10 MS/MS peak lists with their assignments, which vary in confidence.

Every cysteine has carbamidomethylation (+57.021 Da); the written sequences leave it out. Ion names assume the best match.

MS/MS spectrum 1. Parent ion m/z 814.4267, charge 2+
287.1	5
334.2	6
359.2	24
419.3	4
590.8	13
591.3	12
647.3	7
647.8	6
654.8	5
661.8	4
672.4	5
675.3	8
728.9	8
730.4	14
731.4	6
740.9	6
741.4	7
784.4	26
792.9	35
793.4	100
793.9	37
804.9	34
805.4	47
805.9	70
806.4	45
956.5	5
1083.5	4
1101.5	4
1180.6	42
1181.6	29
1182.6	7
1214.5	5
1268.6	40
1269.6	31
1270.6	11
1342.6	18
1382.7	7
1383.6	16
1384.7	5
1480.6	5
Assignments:
  359.2 y(3)+ +PDK
  1083.5 y(9)+
  1180.6 y(10)+ +P
  590.8 y(10)++
  647.3 y(11)++ +L
  728.9 y(12)++ +Y
  334.2 b(3)+ +IGY
  672.4 b(6)+ +LPQ
  1268.6 b(11)+
  1480.6 b(13)+ +PD
  740.9 b(13)++
  784.4 b(7)-NH3+
  419.3 a(4)+
  805.4 prec-H2O++
  805.9 prec-NH3++
  1181.6 y(10)+ M+1
  1269.6 b(11)+ M+1
Shortlist:
  IGYLPQEPRVDPDK isolated at M+1 - 0.99
PTMs: none | Theoretical neutral mass: 1625.8413 Da | Observed mass: 1626.839 Da (M+1 peak)

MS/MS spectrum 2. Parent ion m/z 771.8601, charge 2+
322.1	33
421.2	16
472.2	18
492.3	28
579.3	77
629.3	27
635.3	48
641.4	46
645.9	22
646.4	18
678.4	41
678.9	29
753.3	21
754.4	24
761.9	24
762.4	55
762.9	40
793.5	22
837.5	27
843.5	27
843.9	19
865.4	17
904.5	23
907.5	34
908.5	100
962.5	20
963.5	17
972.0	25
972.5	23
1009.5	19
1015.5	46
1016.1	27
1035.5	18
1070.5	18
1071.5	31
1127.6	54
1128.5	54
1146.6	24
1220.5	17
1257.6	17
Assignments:
  322.1 y(2)+ +FR
  421.2 y(3)+ +V
  492.3 y(4)+ +A
  579.3 y(5)+ +S
  678.4 y(6)+ +V
  793.5 y(7)+ +D
  908.5 y(8)+ +N(deam)
  1071.5 y(9)+ +Y
  1128.5 y(10)+ +G
  1257.6 y(11)+ +E
  629.3 y(11)++
  678.9 y(12)++ +V
  472.2 b(5)+
  635.3 b(6)+ +Y
  865.4 b(8)+ +N(deam)D
  762.4 prec-H2O++
Shortlist:
  ADVEGYN(deam)DVSAVFR - 0.95
PTMs: deamidation on N7 | Theoretical neutral mass: 1541.6998 Da | Error: +3.8 ppm | Observed mass: 1541.706 Da

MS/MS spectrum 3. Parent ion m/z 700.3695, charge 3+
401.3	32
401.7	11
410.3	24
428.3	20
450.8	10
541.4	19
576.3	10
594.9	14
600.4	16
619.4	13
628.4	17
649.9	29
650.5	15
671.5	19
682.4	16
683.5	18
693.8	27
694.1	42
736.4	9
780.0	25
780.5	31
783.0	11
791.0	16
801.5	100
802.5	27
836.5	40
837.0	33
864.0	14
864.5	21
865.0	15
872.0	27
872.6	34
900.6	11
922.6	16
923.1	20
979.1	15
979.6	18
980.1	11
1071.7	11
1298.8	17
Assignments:
  576.3 y(4)+
  801.5 y(6)+ +PQ
  401.3 y(6)++
  900.6 y(7)+ +V
  450.8 y(7)++
  736.4 y(12)++
  780.0 y(13)++ +S
  836.5 y(14)++ +L
  872.0 y(15)++ +A
  922.6 y(16)++ +T
  979.1 y(17)++ +I
  428.3 b(4)+
  541.4 b(5)+ +L
  628.4 b(6)+ +S
  872.6 b(8)+ +ML
  1071.7 b(10)+ +QA
  1298.8 b(12)+ +QV
  649.9 b(12)++
  410.3 b(4)-H2O+
  600.4 b(11)++ or a(6)+
  694.1 prec-H2O+++
  802.5 y(6)+ M+1
Shortlist:
  (carb)-VITALSMLQAQVPQWQDK - 0.90
PTMs: carbamylation on the N-terminus | Theoretical neutral mass: 2098.0881 Da | Error: -0.7 ppm | Observed mass: 2098.087 Da

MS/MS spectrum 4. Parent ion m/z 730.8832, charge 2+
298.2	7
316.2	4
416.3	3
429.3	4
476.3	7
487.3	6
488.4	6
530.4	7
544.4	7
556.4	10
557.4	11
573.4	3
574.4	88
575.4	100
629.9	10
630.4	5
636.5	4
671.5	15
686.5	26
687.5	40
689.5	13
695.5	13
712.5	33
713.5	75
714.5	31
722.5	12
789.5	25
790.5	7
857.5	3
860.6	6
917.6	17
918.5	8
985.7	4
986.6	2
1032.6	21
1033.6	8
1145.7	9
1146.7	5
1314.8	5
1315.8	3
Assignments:
  476.3 y(4)+
  789.5 y(7)+ +GQQ
  860.6 y(8)+ +A
  917.6 y(9)+ +G
  1032.6 y(10)+ +D
  1145.7 y(11)+ +I
  629.9 y(12)++ +I
  316.2 b(3)+ +TTI
  429.3 b(4)+ +I
  544.4 b(5)+ +D
  857.5 b(9)+
  985.7 b(10)+ +Q
  1314.8 b(13)+ +SEI
  671.5 y(13)-H2O++
  298.2 b(3)-H2O+
  790.5 y(7)+ M+1
  918.5 y(9)+ M+1
  986.6 b(10)+ M+1
  1033.6 y(10)+ M+1
  1146.7 y(11)+ M+1
  1315.8 b(13)+ M+1
Shortlist:
  TTIIDGAGQQSEIK - 0.99
PTMs: none | Theoretical neutral mass: 1459.7518 Da | Error: +0.0 ppm | Observed mass: 1459.752 Da

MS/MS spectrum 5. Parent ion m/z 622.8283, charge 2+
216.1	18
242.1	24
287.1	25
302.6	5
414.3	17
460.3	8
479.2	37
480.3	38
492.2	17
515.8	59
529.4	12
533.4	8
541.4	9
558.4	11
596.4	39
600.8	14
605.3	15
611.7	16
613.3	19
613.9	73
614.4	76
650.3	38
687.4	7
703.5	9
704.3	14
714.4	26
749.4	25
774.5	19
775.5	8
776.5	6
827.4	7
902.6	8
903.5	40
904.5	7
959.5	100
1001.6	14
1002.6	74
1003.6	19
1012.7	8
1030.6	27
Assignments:
  460.3 y(4)+
  703.5 y(6)+ +QD
  774.5 y(7)+ +A
  902.6 y(8)+ +Q
  1001.6 y(9)+ +V
  242.1 b(2)+ +IQ
  650.3 b(6)-H2O+
  775.5 y(7)+ M+1
Shortlist:
  IQVQAQDLDGR isolated at M+2 - 0.65
  something unlisted - 0.35
Observed mass: 1243.642 Da (M+2 peak)

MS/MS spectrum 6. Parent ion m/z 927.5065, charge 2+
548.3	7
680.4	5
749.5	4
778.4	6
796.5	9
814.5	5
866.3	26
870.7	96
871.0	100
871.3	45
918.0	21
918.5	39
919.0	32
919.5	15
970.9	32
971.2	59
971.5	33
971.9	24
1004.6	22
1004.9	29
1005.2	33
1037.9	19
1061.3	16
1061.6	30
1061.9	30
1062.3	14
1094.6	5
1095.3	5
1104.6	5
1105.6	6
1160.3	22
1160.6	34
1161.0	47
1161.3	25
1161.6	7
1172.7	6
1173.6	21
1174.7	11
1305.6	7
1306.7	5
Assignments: -
Shortlist: unassigned
Observed mass: 1852.998 Da

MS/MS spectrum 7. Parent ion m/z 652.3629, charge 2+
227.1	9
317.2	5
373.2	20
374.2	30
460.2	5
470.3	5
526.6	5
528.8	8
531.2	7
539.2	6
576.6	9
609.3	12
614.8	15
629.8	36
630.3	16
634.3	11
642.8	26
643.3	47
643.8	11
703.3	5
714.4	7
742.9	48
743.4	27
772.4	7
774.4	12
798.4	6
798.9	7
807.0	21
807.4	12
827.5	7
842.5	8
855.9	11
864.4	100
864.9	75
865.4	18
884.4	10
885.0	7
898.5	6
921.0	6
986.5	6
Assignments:
  317.2 y(3)+ +AAR
  827.5 y(8)+
  898.5 y(9)+ +A
  774.4 b(7)+
  986.5 b(9)+ +VI
  643.3 prec-H2O++
Shortlist:
  FEQAGLQVIAAR isolated at M+1 - 0.35
  something unlisted - 0.65
Observed mass: 1302.711 Da (M+1 peak)

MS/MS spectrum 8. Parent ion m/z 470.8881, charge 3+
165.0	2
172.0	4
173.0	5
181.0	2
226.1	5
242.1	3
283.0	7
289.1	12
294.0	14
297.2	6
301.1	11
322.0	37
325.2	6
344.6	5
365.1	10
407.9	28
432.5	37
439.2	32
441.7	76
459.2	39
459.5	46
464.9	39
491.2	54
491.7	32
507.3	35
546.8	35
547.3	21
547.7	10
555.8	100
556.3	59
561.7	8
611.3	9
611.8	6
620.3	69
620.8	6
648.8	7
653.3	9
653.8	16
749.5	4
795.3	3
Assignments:
  289.1 y(3)+ +GGR
  344.6 y(6)++ +YHV
  441.7 y(8)++ +GH
  491.2 y(9)++ +V
  555.8 y(10)++ +E
  620.3 y(11)++ +Q(deam)
  648.8 y(12)++ +G
  172.0 b(2)+ +NG
  301.1 b(3)+ +Q(deam)
  294.0 b(6)++ +EVG
  561.7 b(10)++
  507.3 y(5)-H2O+
  611.3 y(11)-H2O++
  283.0 b(3)-H2O+
  547.3 y(10)-NH3++ or y(10)-H2O++
  464.9 prec-H2O+++
Shortlist:
  NGQ(deam)EVGHYHVGGR - 0.95
PTMs: deamidation on Q3 | Theoretical neutral mass: 1409.6436 Da | Error: -0.8 ppm | Observed mass: 1409.642 Da

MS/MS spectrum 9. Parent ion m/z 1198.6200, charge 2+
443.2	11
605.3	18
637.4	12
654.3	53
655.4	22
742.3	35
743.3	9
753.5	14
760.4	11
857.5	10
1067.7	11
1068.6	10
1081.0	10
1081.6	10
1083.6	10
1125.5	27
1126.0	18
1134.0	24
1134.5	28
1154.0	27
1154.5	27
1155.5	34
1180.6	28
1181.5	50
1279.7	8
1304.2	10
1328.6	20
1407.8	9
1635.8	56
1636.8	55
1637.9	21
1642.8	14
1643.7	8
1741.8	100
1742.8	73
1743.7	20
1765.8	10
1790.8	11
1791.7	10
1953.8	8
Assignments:
  443.2 y(5)+
  654.3 y(7)+ +PN
  753.5 y(8)+ +V
  1067.7 y(11)+ +SQV
  1279.7 y(13)+ +LV
  1407.8 y(15)+ +GA
  1635.8 y(17)+ +PM
  1081.6 y(21)++
  1154.5 y(22)++ +F
  760.4 b(6)+
  857.5 b(7)+ +P
  1328.6 b(12)+
  1642.8 b(15)+ +SQV
  1741.8 b(16)+ +V
  637.4 y(7)-NH3+
  742.3 b(6)-H2O+
  655.4 y(7)+ M+1
  1636.8 y(17)+ M+1
  1643.7 b(15)+ M+1
  1742.8 b(16)+ M+1
Shortlist:
  SFHMKEPMGALVSQVVPNGPAAK isolated at M+1 - 0.98
PTMs: none | Theoretical neutral mass: 2394.2188 Da | Observed mass: 2395.225 Da (M+1 peak)

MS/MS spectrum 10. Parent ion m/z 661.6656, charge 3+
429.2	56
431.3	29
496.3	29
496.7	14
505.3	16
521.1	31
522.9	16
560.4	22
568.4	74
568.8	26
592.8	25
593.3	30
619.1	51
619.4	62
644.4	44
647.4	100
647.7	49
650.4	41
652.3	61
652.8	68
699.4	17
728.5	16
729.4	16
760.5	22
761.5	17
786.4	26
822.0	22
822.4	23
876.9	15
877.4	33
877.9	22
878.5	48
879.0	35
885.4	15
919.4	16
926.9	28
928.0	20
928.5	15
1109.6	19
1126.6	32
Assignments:
  431.3 y(4)+
  568.4 y(5)+ +H
  699.4 y(6)+ +M
  786.4 y(7)+ +S
  822.0 y(15)++
  878.5 y(16)++ +I
  1126.6 b(10)+
Shortlist:
  (carb)-ALIEARNEADASMHGARK - 0.35
  something unlisted - 0.65
Observed mass: 1981.975 Da

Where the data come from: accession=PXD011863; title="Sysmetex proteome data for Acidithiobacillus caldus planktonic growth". Taxon: Acidithiobacillus caldus. Protein digestion was performed with trypsin. Acquired on LTQ Orbitrap Elite. Expect fragment mass errors of up to 0.5 m/z.